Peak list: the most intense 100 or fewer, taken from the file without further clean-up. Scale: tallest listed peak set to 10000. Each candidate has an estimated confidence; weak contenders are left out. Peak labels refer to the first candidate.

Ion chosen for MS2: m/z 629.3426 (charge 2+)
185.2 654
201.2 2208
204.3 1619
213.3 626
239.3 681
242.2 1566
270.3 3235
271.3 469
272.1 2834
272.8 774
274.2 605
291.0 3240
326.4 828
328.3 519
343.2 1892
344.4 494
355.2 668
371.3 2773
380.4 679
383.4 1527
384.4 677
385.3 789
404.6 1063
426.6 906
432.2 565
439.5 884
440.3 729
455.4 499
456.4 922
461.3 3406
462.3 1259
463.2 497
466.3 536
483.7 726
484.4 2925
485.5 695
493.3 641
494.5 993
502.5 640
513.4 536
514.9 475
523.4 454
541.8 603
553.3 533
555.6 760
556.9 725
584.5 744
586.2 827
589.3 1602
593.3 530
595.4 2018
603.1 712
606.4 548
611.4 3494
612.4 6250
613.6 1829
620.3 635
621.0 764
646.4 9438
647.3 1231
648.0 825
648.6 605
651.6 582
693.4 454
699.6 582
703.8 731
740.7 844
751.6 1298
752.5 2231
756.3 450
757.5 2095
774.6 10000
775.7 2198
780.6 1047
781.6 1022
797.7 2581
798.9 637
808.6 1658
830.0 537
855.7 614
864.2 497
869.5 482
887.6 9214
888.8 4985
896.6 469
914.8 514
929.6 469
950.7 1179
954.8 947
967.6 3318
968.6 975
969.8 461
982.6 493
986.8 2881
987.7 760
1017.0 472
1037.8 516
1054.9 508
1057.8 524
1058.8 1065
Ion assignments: 204.3 is y2 +GK, 461.3 is y5 +GLS, 589.3 is y6 +Q, 646.4 is y7 +G, 774.6 is y8 +Q, 887.6 is y9 +L, 986.8 is y10 +V, 201.2 is b2 +AE, 272.1 is b3 +A, 371.3 is b4 +V, 484.4 is b5 +L, 612.4 is b6 +Q, 967.6 is b10, 274.2 is y3-NH3, 757.5 is y8-NH3, 869.5 is y9-H2O, 466.3 is b5-H2O, 595.4 is b6-NH3, 343.2 is a4, 456.4 is a5, 584.5 is a6, 462.3 is y5 M+1, 485.5 is b5 M+1, 647.3 is y7 M+1, 775.7 is y8 M+1, 987.7 is y10 M+1
ID: AEAVLQGQGLSGK (almost certain)
PTMs: none | Formula: C53H92N16O19 | Mass error: -1.4 ppm | Matched intensity: 51% | From protein: Protein flightless-1 homolog (Flii, Q9JJ28) | Location: 850-862 | Protein's organism: Mus musculus | Cleavage: one end was not made by the enzyme | Order not fixed by the main ion series: A1-E2, G9-L10, G12-K13

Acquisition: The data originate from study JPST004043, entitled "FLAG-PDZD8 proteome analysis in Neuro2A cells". The sample analysed here came from Mus musculus. The study identifies proteins that bind PDZD8 in mouse Neuro2A cells. FLAG-PDZD8 complexes were purified with anti-FLAG antibody from cells stably expressing FLAG-PDZD8 or a control vector, and peptides found in the control were subtracted from those in the FLAG-PDZD8 pull-down. Proteins were cut into peptides with trypsin. MS instrument: LTQ Orbitrap. Fragment tolerance: 0.5 m/z.